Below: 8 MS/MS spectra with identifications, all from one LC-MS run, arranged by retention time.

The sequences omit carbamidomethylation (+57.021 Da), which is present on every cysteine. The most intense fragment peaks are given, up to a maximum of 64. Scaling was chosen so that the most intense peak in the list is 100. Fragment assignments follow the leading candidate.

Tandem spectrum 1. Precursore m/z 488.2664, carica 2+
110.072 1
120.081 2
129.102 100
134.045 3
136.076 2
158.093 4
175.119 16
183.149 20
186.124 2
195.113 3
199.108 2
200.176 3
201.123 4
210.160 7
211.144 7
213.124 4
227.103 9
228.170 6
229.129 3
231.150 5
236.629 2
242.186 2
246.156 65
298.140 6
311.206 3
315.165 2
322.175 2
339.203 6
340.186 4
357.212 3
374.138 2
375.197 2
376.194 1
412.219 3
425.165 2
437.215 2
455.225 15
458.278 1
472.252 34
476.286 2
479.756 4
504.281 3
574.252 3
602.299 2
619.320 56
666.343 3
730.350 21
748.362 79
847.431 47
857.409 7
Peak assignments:
  175.119 y1 +R
  246.156 y2 +A
  375.197 y3 +E
  472.252 y4 +P
  236.629 y4++
  619.320 y5 +F
  748.362 y6 +E
  847.431 y7 +V
  228.170 b2 +KV
  357.212 b3 +E
  504.281 b4 +F
  158.093 y1-NH3
  229.129 y2-NH3
  455.225 y4-NH3
  602.299 y5-NH3
  730.350 y6-H2O
  210.160 b2-H2O
  211.144 b2-NH3
  339.203 b3-H2O
  340.186 b3-NH3
  200.176 a2
  476.286 a4
  479.756 precursor-NH3++
  199.108 internal PE-CO
  227.103 internal PE
  298.140 internal PEA
  120.081 imm F
Leading candidate: KVEFPEAR (confidence 99%)
Chemical formula: C44H70N12O13 | Monoisotopic mass: 974.5185 Da | Mass error: -0.3 ppm | Explained intensity: 70% | Residues the ladder does not order: none

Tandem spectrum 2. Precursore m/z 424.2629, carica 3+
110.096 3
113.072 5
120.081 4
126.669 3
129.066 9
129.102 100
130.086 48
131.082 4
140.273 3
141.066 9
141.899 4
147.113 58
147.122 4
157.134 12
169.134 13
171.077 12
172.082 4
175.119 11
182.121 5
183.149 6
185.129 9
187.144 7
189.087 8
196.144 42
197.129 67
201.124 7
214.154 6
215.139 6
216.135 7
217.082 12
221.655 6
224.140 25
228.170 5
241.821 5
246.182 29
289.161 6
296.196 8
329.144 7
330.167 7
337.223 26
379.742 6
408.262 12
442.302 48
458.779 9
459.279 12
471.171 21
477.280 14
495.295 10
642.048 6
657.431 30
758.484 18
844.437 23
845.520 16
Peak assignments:
  147.113 y1 +K
  246.182 y2 +V
  442.302 y4 +PV
  221.655 y4++
  657.431 y6 +SK
  758.484 y7 +T
  379.742 y7++
  845.520 y8 +S
  458.779 y9++ +A
  129.102 y1-H2O
  130.086 y1-NH3
  228.170 y2-H2O
  224.140 b2-H2O
  337.223 b3-H2O
  408.262 b4-H2O
  495.295 b5-H2O
  214.154 a2
  157.134 internal LA-CO
  169.134 internal PV-CO
  171.077 internal ST-H2O
  185.129 internal LA
  189.087 internal ST
  197.129 internal PV
  216.135 internal SK
  296.196 internal PVV
Leading candidate: QLLASTSKPVVK (confidence 99%)
Chemical formula: C57H103N15O17 | Monoisotopic mass: 1269.7656 Da | Mass error: +1.0 ppm | Explained intensity: 70% | Source protein: BTB/POZ domain-containing adapter for CUL3-mediated RhoA degradation protein 1 (KCTD13, Q8WZ19) | Residues the ladder does not order: Q1-L3, S7-K8, P9-V10

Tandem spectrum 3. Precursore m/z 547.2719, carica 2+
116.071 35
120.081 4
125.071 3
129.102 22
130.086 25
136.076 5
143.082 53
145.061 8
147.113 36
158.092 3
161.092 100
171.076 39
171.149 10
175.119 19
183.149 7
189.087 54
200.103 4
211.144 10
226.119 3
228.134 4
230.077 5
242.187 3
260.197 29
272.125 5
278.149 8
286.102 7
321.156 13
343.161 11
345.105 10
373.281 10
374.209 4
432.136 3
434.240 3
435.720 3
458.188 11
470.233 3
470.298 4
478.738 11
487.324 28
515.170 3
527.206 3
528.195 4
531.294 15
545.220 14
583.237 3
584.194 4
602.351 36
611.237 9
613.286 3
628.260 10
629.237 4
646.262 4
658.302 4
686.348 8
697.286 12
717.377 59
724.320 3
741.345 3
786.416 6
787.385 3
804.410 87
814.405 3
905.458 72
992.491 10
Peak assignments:
  147.113 y1 +K
  260.197 y2 +L
  373.281 y3 +L
  487.324 y4 +N
  602.351 y5 +D
  717.377 y6 +D
  804.410 y7 +S
  905.458 y8 +T
  992.491 y9 +S
  189.087 b2 +TS
  129.102 y1-H2O
  130.086 y1-NH3
  242.187 y2-H2O
  470.298 y4-NH3
  787.385 y7-NH3
  171.076 b2-H2O
  272.125 b3-H2O
  161.092 a2
  228.134 internal NL
  230.077 internal DN
  343.161 internal DNL
  345.105 internal DDN
  432.136 internal SDDN
  458.188 internal DDNL
Leading candidate: TSTSDDNLLK (confidence 99%)
Chemical formula: C44H76N12O20 | Monoisotopic mass: 1092.5299 Da | Mass error: -0.6 ppm | Explained intensity: 67% | Source protein: BTB/POZ domain-containing adapter for CUL3-mediated RhoA degradation protein 1 (KCTD13, Q8WZ19) | Residues the ladder does not order: none

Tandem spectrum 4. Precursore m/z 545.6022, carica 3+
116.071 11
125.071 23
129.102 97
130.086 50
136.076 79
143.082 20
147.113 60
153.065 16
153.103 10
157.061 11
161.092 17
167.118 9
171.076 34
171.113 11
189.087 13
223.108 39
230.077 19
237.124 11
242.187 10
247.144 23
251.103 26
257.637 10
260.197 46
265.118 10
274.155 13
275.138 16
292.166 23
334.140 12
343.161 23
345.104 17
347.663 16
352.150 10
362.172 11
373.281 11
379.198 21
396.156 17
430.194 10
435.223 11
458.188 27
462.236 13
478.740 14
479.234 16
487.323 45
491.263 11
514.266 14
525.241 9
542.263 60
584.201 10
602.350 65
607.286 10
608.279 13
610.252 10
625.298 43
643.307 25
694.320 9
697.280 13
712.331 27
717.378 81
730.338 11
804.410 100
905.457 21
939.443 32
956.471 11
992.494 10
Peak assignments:
  147.113 y1 +K
  260.197 y2 +L
  373.281 y3 +L
  487.323 y4 +N
  602.350 y5 +D
  717.378 y6 +D
  804.410 y7 +S
  905.457 y8 +T
  992.494 y9 +S
  292.166 b2 +KY
  379.198 b3 +S
  542.263 b4 +Y
  643.307 b5 +T
  730.338 b6 +S
  129.102 y1-H2O
  130.086 y1-NH3
  242.187 y2-H2O
  274.155 b2-H2O
  275.138 b2-NH3
  362.172 b3-NH3
  625.298 b5-H2O
  712.331 b6-H2O
  514.266 a4
  161.092 internal TS-CO
  171.076 internal TS-H2O
  189.087 internal TS
  223.108 internal YS-CO
  230.077 internal DN
  237.124 internal YT-CO
  251.103 internal YS
  265.118 internal YT
  334.140 internal SYT-H2O
  343.161 internal DNL
  345.104 internal DDN
  352.150 internal SYT
  458.188 internal DDNL
  136.076 imm Y
Leading candidate: KYSYTSTSDDNLLK (confidence 99%)
Chemical formula: C71H111N17O27 | Monoisotopic mass: 1633.7835 Da | Mass error: +0.8 ppm | Explained intensity: 76% | Source protein: BTB/POZ domain-containing adapter for CUL3-mediated RhoA degradation protein 1 (KCTD13, Q8WZ19) | Residues the ladder does not order: K1-Y2

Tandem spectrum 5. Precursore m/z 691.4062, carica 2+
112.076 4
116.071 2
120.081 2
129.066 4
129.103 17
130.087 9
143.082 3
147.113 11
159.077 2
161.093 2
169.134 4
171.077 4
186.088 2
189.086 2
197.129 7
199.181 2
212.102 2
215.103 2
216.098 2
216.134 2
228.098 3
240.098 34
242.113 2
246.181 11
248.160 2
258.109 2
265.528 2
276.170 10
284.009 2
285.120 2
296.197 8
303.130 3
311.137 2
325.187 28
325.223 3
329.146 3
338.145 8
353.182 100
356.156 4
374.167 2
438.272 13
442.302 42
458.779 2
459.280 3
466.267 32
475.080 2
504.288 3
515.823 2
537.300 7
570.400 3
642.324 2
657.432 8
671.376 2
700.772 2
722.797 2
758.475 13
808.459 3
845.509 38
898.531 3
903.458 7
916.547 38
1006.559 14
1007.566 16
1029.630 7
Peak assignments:
  147.113 y1 +K
  246.181 y2 +V
  442.302 y4 +PV
  570.400 y5 +K
  657.432 y6 +S
  758.475 y7 +T
  845.509 y8 +S
  916.547 y9 +A
  458.779 y9++
  1029.630 y10 +L
  240.098 b2 +[Gln->pyro-Glu]-QQ
  353.182 b3 +L
  466.267 b4 +L
  537.300 b5 +A
  129.103 y1-H2O
  130.087 y1-NH3
  898.531 y9-H2O
  212.102 a2
  325.187 a3
  438.272 a4
  159.077 internal AS
  161.093 internal ST-CO
  169.134 internal PV-CO
  171.077 internal ST-H2O
  189.086 internal ST
  197.129 internal PV
  216.134 internal SK
  296.197 internal PVV
  325.223 internal KPV
Leading candidate: [Gln->pyro-Glu]-QQLLASTSKPVVK (confidence 99%)
Chemical formula: C62H108N16O19 | Monoisotopic mass: 1380.7977 Da | Mass error: +0.1 ppm | Explained intensity: 78% | Source protein: BTB/POZ domain-containing adapter for CUL3-mediated RhoA degradation protein 1 (KCTD13, Q8WZ19) | Residues the ladder does not order: Q1-Q2, P10-V11

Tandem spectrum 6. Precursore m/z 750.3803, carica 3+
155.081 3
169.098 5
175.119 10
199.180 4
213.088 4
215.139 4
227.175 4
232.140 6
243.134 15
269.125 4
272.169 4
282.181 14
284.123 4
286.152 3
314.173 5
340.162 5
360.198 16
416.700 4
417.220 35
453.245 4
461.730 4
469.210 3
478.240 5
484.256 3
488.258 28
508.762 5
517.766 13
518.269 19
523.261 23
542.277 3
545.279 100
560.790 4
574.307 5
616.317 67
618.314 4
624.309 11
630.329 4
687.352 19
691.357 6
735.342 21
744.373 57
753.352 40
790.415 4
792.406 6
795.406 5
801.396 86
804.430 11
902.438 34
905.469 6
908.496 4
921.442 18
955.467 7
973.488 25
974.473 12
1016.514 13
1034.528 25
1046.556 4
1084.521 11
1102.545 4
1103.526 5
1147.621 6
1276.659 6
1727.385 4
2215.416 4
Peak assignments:
  175.119 y1 +R
  232.140 y2 +G
  360.198 y4 +GA
  417.220 y5 +G
  488.258 y6 +A
  545.279 y7 +G
  616.317 y8 +A
  687.352 y9 +A
  744.373 y10 +G
  801.396 y11 +G
  902.438 y12 +T
  973.488 y13 +A
  484.256 b4
  753.352 b7 +GPD
  921.442 b9 +PA
  1034.528 b10 +L
  517.766 b10++
  1147.621 b11 +L
  574.307 b11++
  1276.659 b12 +E
  286.152 y3-NH3
  955.467 y13-H2O
  478.240 y13-H2O++
  1084.521 y14-H2O
  691.357 y17-H2O++
  213.088 b2-H2O
  523.261 b5-H2O
  735.342 b7-H2O
  416.700 b8-H2O++
  1016.514 b10-H2O
  508.762 b10-H2O++
  155.081 internal GP
  169.098 internal PA
  199.180 internal LL-CO
  215.139 internal LE-CO
  227.175 internal LL
  243.134 internal LE
  282.181 internal PAL
  284.123 internal DPA
  314.173 internal LEA
Leading candidate: ETPRGPDPALLEATGGAAGAGGAGR (confidence 99%)
Chemical formula: C93H153N31O34 | Monoisotopic mass: 2248.1196 Da | Mass error: -0.2 ppm | Explained intensity: 85% | Source protein: BTB/POZ domain-containing adapter for CUL3-mediated RhoA degradation protein 1 (KCTD13, Q8WZ19) | Residues the ladder does not order: E1-R4, G5-D7, P8-A9, G22-A23

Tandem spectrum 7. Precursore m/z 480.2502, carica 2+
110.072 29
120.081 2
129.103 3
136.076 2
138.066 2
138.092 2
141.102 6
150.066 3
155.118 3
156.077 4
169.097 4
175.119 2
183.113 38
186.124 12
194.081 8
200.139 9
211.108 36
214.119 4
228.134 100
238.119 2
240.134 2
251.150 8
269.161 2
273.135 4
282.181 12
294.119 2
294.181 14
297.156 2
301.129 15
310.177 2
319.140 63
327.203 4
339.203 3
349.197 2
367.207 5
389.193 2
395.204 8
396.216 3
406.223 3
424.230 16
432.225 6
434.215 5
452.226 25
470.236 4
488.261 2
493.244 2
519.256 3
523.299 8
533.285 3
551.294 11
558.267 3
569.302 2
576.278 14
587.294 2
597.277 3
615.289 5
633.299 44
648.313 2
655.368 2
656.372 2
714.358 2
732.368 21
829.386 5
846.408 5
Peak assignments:
  319.140 y2 +HY
  432.225 y3 +L
  519.256 y4 +S
  576.278 y5 +G
  633.299 y6 +G
  732.368 y7 +V
  846.408 y8 +N
  228.134 b2 +LN
  327.203 b3 +V
  301.129 y2-H2O
  558.267 y5-H2O
  615.289 y6-H2O
  714.358 y7-H2O
  829.386 y8-NH3
  211.108 b2-NH3
  310.177 b3-NH3
  200.139 a2
  186.124 internal NV-CO
  214.119 internal NV
  251.150 internal LH
  395.204 internal GSLH
  110.072 imm H
  136.076 imm Y
Leading candidate: LNVGGSLHY (confidence 99%)
Chemical formula: C43H66N12O13 | Monoisotopic mass: 958.4872 Da | Mass error: -1.4 ppm | Explained intensity: 65% | Source protein: BTB/POZ domain-containing adapter for CUL3-mediated RhoA degradation protein 1 (KCTD13, Q8WZ19) | Residues the ladder does not order: H8-Y9

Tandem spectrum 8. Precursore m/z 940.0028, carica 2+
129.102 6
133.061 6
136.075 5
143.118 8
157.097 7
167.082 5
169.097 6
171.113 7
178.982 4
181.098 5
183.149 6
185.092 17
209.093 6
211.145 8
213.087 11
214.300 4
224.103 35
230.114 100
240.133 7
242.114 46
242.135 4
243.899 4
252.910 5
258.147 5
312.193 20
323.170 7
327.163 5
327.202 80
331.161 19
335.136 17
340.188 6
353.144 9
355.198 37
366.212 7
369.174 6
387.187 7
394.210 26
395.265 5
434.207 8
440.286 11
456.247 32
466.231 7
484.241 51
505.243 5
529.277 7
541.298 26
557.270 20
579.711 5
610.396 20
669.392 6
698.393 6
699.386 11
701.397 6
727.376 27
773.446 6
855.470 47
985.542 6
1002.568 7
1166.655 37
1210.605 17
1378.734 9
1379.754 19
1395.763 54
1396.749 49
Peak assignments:
  133.061 y1 +N
  230.114 y2 +P
  331.161 y3 +T
  541.298 y5 +PL
  669.392 y6 +K
  1002.568 y9 +YGL
  1395.763 y14
  185.092 b2 +PS
  242.114 b3 +G
  355.198 b4 +L
  484.241 b5 +E
  1210.605 b13
  213.087 y2-NH3
  985.542 y9-NH3
  1378.734 y14-NH3
  167.082 b2-H2O
  224.103 b3-H2O
  466.231 b5-H2O
  157.097 a2
  327.202 a4
  456.247 a5
  143.118 internal GL-CO
  169.097 internal PA
  171.113 internal GL
  183.149 internal PL-CO
  211.145 internal PL
  240.133 internal PAA
  258.147 internal SGL
  312.193 internal PLT
  323.170 internal PGPA
  340.188 internal LEP
  387.187 internal SGLE
  394.210 internal PGPAA
  440.286 internal KPLT
  557.270 internal PGPAAY
  136.075 imm Y
Leading candidate: PSGLEPGPAAYGLKPLTPN (confidence 99%)
Chemical formula: C86H135N21O26 | Monoisotopic mass: 1877.9887 Da | Mass error: +1.2 ppm | Explained intensity: 68% | Source protein: BTB/POZ domain-containing adapter for CUL3-mediated RhoA degradation protein 1 (KCTD13, Q8WZ19) | Residues the ladder does not order: P1-S2, P6-A10, Y11-L13, P15-L16

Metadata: Organism: Homo sapiens. Frag. method: HCD.